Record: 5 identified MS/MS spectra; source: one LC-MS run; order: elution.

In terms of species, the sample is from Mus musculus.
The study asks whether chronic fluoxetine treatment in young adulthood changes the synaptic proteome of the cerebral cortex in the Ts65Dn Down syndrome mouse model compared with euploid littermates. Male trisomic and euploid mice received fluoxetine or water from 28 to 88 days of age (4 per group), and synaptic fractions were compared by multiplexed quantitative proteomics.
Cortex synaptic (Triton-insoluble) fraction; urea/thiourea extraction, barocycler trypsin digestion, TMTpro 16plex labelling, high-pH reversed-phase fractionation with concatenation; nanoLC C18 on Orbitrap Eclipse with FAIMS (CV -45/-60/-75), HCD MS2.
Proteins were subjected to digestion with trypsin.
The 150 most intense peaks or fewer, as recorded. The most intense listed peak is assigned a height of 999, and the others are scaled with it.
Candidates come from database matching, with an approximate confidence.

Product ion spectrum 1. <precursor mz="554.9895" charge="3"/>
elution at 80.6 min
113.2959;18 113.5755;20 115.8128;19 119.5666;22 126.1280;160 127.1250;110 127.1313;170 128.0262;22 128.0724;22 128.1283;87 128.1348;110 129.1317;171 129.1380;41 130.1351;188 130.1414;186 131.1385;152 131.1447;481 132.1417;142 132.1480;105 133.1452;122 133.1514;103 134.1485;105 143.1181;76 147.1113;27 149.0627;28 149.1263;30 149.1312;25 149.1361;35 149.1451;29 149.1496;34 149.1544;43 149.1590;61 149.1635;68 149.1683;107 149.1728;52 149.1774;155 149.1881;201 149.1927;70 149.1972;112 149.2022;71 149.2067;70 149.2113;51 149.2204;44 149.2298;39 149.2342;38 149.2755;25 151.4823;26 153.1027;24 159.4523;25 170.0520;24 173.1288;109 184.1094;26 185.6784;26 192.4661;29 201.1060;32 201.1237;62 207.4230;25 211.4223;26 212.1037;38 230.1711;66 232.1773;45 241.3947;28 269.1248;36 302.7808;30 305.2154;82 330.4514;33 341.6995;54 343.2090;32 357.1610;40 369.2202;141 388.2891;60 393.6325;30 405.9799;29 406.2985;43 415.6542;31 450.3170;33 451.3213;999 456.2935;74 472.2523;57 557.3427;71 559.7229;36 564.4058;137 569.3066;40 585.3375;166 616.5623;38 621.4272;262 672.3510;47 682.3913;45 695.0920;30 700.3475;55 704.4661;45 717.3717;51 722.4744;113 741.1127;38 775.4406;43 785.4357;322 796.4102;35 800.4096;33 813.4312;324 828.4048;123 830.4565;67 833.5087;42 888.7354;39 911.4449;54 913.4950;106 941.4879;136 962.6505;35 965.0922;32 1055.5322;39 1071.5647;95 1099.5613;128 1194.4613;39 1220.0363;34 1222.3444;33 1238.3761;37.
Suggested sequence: ISVREPMQTGIK(tmtpro)
Conf.: confident
Formula: C66[13C]7H128N18[15N]2O21S | Error: +0.5 ppm | From protein: ATP synthase F(1) complex subunit alpha, mitochondrial (Atp5f1a, Q03265)
Assignments: y1 451.3213 | reporter ion 131.1447 | b7 813.4312 | a7 785.4357 | y3 621.4272 | reporter ion 130.1351 | reporter ion 130.1414 | reporter ion 129.1317 | reporter ion 127.1313 | b5 585.3375 | reporter ion 126.1280 | reporter ion 131.1385 | reporter ion 132.1417 | y2 564.4058 | b8 941.4879 | b10 1099.5613 | reporter ion 133.1452 | y4 722.4744 | reporter ion 127.1250 | reporter ion 128.1348 | a2 173.1288 | a8 913.4950 | reporter ion 132.1480 | reporter ion 134.1485 | reporter ion 133.1514 | a10 1071.5647 | reporter ion 128.1283 | tag ion 305.2154 | b4 456.2935 | a5 557.3427 | b2 201.1237 | int SVRE 472.2523 | b6++ 341.6995 | y4-H2O 704.4661 | b6 682.3913 | y11++ 775.4406 | y5-NH3 833.5087 | reporter ion 129.1380 | int PMQ 357.1610 | b7-NH3 796.4102 | int SVR 343.2090

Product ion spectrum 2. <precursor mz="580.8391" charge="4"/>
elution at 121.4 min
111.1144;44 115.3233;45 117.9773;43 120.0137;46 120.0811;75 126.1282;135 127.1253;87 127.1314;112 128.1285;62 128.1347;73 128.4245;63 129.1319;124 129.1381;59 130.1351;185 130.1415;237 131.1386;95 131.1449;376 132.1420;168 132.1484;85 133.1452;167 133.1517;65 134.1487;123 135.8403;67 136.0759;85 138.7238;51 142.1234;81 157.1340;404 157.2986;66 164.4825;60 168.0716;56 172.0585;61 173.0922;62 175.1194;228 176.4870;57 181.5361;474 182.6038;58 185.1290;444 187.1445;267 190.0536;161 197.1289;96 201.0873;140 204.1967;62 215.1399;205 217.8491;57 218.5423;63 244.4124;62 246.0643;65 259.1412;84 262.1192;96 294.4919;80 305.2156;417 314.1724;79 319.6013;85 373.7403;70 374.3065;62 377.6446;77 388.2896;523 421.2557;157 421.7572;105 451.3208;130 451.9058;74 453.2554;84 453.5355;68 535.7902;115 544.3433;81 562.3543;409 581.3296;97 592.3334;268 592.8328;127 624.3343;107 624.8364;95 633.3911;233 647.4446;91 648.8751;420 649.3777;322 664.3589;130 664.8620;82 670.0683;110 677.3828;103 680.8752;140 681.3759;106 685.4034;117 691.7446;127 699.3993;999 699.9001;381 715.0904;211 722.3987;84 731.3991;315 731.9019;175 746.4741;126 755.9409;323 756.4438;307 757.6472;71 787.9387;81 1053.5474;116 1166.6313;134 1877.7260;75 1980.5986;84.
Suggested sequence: LAEK(tmtpro)LTILNDRGVGM(ox)LTR
Conf.: fairly confident
Formula: C94[13C]7H179N27[15N]2O30S | Error: +0.2 ppm | From protein: Nck-associated protein 1 (Nckap1, P28660)
Assignments: y13-CH4SO++ 699.3993 | b2 185.1290 | y12-CH4SO++ 648.8751 | tag ion 305.2156 | a2 157.1340 | y13-CH4SO++ isotope 699.9001 | reporter ion 131.1449 | y14-CH4SO++ 755.9409 | y12-CH4SO++ isotope 649.3777 | y13++ 731.3991 | y14-CH4SO++ isotope 756.4438 | y11-CH4SO++ 592.3334 | reporter ion 130.1415 | int AEK(tmtpro) 633.3911 | y1 175.1194 | reporter ion 130.1351 | y13++ isotope 731.9019 | reporter ion 132.1420 | reporter ion 133.1452 | y8-CH4SO++ 421.2557 | y12++ 680.8752 | reporter ion 126.1282 | y11-CH4SO++ isotope 592.8328 | b4 746.4741 | reporter ion 129.1319 | reporter ion 134.1487 | y7-CH4SO 685.4034 | reporter ion 127.1314 | y11++ 624.3343 | y12++ isotope 681.3759 | y8-CH4SO++ isotope 421.7572 | y11++ isotope 624.8364 | reporter ion 131.1386 | int K(tmtpro)LT 647.4446 | reporter ion 127.1253 | reporter ion 132.1484 | y2-NH3 259.1412 | y13-H2O++ 722.3987 | y8++ 453.2554 | y14++ 787.9387 | b3 314.1724 | reporter ion 128.1347 | b4++ 373.7403 | reporter ion 133.1517 | reporter ion 128.1285 | reporter ion 129.1381

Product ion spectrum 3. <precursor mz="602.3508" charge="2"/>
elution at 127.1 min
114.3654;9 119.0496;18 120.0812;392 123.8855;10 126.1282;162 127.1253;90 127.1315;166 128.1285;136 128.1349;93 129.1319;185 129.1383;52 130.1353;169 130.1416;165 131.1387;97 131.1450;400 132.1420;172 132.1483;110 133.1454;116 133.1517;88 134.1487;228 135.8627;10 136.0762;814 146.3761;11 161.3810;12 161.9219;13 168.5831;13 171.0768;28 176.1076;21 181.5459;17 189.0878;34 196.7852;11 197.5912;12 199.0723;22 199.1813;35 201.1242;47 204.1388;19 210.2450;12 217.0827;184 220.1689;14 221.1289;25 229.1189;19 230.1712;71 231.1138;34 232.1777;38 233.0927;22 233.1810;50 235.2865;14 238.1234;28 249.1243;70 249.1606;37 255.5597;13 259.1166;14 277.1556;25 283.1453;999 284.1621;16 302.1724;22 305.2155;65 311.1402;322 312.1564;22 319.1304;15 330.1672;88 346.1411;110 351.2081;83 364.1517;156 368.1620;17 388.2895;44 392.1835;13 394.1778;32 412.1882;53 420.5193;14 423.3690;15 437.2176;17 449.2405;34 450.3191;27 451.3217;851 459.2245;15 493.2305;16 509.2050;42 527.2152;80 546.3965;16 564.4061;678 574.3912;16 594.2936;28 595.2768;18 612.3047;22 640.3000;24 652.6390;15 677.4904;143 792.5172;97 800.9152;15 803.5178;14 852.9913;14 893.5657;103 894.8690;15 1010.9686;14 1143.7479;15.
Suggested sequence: YFTDIIK(tmtpro)
Conf.: fairly confident
Formula: C52[13C]7H91N9[15N]2O15 | Error: -0.1 ppm | From protein: Calpain-5 (Capn5, O08688)
Assignments: a2 283.1453 | y1 451.3217 | immonium Y 136.0762 | y2 564.4061 | reporter ion 131.1450 | immonium F 120.0812 | b2 311.1402 | reporter ion 134.1487 | reporter ion 129.1319 | int TD 217.0827 | reporter ion 132.1420 | reporter ion 130.1353 | reporter ion 127.1315 | reporter ion 130.1416 | reporter ion 126.1282 | int FTD 364.1517 | y3 677.4904 | reporter ion 128.1285 | reporter ion 133.1454 | reporter ion 132.1483 | int FTD-H2O 346.1411 | y5 893.5657 | reporter ion 131.1387 | y4 792.5172 | reporter ion 128.1349 | reporter ion 127.1253 | int TDI 330.1672 | reporter ion 133.1517 | b4 527.2152 | int FT 249.1243 | tag ion 305.2155 | b3 412.1882 | reporter ion 129.1383 | int DI-CO 201.1242 | b4-H2O 509.2050 | int FT-H2O 231.1138 | int TD-CO 189.0878 | b3-H2O 394.1778 | int FT-CO 221.1289 | b5 640.3000 | int TDI-H2O 312.1564 | int TD-H2O 199.0723 | a5 612.3047 | int DI 229.1189 | y2-H2O 546.3965

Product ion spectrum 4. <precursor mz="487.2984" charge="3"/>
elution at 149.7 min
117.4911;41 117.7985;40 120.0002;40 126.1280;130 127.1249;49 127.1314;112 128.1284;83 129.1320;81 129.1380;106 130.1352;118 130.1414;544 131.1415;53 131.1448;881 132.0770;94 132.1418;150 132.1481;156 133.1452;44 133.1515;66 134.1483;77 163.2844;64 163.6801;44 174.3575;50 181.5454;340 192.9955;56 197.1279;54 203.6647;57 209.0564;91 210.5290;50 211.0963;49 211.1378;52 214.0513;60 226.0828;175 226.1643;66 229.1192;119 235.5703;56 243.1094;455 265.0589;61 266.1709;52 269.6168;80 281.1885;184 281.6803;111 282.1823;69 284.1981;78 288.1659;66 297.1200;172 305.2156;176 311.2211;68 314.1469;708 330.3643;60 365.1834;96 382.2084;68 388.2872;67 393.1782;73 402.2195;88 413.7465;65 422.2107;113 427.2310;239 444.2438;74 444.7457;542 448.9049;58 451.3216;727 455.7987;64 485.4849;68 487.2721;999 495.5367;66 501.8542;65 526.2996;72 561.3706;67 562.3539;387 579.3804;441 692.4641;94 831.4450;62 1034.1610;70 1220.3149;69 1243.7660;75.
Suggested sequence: NQALVELLQK(tmtpro)
Conf.: confident
Formula: C59[13C]7H115N15[15N]2O19 | Error: +0.2 ppm | From protein: Rho guanine nucleotide exchange factor 2 (Arhgef2, Q60875)
Assignments: reporter ion 131.1448 | y1 451.3216 | b3 314.1469 | reporter ion 130.1414 | b2 243.1094 | y2 579.3804 | y2-NH3 562.3539 | b4 427.2310 | tag ion 305.2156 | b2-NH3 226.0828 | b3-NH3 297.1200 | reporter ion 132.1481 | reporter ion 132.1418 | reporter ion 126.1280 | int VE 229.1192 | reporter ion 130.1352 | reporter ion 127.1314 | y2-NH3++ 281.6803 | reporter ion 129.1380 | y3 692.4641 | reporter ion 128.1284 | reporter ion 129.1320 | int ALV 284.1981 | reporter ion 134.1483 | b5 526.2996 | y2-NH3++ isotope 282.1823 | y2-H2O 561.3706 | y1++ 226.1643 | reporter ion 133.1515 | reporter ion 131.1415 | reporter ion 127.1249 | reporter ion 133.1452

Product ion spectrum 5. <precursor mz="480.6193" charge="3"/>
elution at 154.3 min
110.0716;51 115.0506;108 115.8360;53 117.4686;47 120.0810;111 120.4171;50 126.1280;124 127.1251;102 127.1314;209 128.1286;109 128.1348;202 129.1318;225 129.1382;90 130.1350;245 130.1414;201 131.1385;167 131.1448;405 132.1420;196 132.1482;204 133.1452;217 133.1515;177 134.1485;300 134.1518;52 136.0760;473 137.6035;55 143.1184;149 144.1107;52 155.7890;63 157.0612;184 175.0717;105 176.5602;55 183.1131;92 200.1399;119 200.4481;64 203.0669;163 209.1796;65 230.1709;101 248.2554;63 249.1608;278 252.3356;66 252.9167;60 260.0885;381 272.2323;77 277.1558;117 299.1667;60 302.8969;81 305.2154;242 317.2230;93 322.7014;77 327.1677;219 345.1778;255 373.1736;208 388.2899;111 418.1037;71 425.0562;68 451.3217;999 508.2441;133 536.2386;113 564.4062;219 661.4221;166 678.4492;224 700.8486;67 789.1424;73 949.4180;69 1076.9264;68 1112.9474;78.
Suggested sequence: SDGIYIINLK(tmtpro)
Conf.: confident
Formula: C60[13C]7H111N13[15N]2O19 | Error: +0.3 ppm | From protein: Small ribosomal subunit protein uS2 (Rpsa, P14206)
Assignments: y1 451.3217 | immonium Y 136.0760 | reporter ion 131.1448 | b3 260.0885 | reporter ion 134.1485 | int IY-CO 249.1608 | a4 345.1778 | reporter ion 130.1350 | tag ion 305.2154 | reporter ion 129.1318 | y3 678.4492 | y2 564.4062 | reporter ion 133.1452 | reporter ion 127.1314 | b4 373.1736 | reporter ion 132.1482 | reporter ion 128.1348 | reporter ion 130.1414 | reporter ion 132.1420 | reporter ion 133.1515 | reporter ion 131.1385 | y3-NH3 661.4221 | b2 203.0669 | a5 508.2441 | reporter ion 126.1280 | int IY 277.1558 | b5 536.2386 | reporter ion 128.1286 | a2 175.0717 | reporter ion 127.1251 | reporter ion 129.1382 | reporter ion 134.1518